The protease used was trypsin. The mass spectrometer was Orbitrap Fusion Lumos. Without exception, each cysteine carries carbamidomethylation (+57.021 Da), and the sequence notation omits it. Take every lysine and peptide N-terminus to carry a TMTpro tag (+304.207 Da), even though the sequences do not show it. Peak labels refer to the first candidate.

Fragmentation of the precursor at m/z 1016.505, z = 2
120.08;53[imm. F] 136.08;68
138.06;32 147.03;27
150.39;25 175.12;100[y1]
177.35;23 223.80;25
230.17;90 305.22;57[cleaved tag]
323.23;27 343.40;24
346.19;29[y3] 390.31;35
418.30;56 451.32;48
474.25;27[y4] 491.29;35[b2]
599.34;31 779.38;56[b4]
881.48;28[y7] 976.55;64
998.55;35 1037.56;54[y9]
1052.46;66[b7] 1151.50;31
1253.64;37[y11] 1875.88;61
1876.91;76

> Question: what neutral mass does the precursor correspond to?
Computed: 2030.995 Da. Method: (m/z − 1.00728) × 2.

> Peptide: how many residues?
It has 15 residues.

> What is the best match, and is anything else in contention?
GECQSEGVLFFQGNR
Match probability: 99%

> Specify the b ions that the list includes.
b2, b4 and b7.